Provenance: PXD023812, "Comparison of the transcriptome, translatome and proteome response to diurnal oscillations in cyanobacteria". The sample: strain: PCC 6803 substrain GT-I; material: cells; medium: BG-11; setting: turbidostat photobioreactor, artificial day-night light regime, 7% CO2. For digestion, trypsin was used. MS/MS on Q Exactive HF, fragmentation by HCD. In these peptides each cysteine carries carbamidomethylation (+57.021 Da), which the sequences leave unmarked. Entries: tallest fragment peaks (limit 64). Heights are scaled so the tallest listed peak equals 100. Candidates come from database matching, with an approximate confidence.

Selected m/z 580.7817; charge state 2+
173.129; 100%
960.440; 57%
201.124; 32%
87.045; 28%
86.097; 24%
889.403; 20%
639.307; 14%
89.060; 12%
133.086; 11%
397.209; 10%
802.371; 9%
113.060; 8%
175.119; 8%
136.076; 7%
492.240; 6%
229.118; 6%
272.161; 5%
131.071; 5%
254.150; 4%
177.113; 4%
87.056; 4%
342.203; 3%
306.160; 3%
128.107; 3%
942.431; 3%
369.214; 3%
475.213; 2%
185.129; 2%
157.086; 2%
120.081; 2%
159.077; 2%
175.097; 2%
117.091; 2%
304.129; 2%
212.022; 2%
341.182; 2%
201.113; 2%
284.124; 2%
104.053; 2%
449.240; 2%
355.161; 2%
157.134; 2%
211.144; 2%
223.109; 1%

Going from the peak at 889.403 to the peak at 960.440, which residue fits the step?
A gap of 71.037 fits alanine (A), residue mass 71.037.

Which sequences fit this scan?
SIASYFWMR
Confidence: firm, 99%

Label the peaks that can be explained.
86.097  Imm-L/I
104.053  Imm-M
120.081  Imm-F
136.076  Imm-Y
157.134  int. IA-28
159.077  int. AS
173.129  a2
175.119  y1
185.129  int. IA
201.124  b2
254.150  b3-18
272.161  b3
306.160  y2
341.182  b4-18
475.213  y3-17
492.240  y3
639.307  y4
802.371  y5
889.403  y6
942.431  y7-18
960.440  y7